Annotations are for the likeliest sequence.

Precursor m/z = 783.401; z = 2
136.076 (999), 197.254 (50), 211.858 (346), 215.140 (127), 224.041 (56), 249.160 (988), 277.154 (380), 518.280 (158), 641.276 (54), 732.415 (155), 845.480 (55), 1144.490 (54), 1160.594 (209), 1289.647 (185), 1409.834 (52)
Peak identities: none
Peptide candidates: no confident match

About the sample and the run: Organism of origin: Bacillus subtilis subsp. subtilis str. 168. Digestion of the proteins employed trypsin. MS used: Q Exactive.